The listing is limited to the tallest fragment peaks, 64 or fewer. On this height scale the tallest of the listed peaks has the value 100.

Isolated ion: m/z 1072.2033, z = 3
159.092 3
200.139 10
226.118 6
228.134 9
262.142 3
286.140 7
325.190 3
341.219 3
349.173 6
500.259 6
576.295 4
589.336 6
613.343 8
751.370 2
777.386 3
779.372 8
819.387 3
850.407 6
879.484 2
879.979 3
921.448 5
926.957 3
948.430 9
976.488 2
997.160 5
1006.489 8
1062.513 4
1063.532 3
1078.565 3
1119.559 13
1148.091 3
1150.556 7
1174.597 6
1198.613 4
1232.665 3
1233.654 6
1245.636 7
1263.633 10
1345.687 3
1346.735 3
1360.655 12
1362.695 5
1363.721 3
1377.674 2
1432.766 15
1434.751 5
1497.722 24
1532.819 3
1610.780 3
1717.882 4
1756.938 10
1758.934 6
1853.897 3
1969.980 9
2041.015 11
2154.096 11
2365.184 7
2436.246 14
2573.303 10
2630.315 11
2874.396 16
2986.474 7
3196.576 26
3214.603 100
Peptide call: NLIDEGHAATQLVNQLHDAIIENENLSDK
Chance of being right: 0.99
Lower-ranked matches: n/a
Modifications: none; Calculated mass: 3213.5902 Da; Intensity explained: 66%; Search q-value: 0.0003; Source protein: Replication factor C subunit 4 (Rfc4, Q99J62); Species: Mus musculus; Neutral mass: 3213.588 Da; Stretches of unproven order: N1-L2, D4-E5, T10-Q11, N14-L16, N23-E24, N25-L26, D28-K29
What each peak is:
y_2 262.142
y_3 349.173
y_5 576.295
y_7 819.387
y_8 948.430
y_10 1174.597
y_11 1245.636
y_12 1360.655
y_13 1497.722
y_16++ 926.957
y_17++ 976.488
y_21 2365.184
y_22 2436.246
y_23 2573.303
y_24 2630.315
y_26 2874.396
b_2 228.134
b_3 341.219
b_7 779.372
b_8 850.407
b_9 921.448
b_11 1150.556
b_12 1263.633
b_13 1362.695
b_16 1717.882
b_18 1969.980
b_19 2041.015
b_20 2154.096
b_22++ 1198.613
b_13-NH3 1345.687
a_2 200.139
a_7 751.370
prec 3214.603

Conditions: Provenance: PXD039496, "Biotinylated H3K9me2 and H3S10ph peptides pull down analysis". Taxonomy: Mus musculus. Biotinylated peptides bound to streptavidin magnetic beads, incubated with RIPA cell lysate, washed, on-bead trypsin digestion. The sample: strain: EGFP-SSC cell line; material: spermatogonial stem cell lysate; time: 48 h differentiation co-culture; extract: biotin-streptavidin peptide pull-down, on-bead digest. Protein cleavage by trypsin. MS/MS acquired on Orbitrap Fusion Lumos. Peaks come from MaxQuant's processed lists, in which most multiply charged fragments are given as 1+.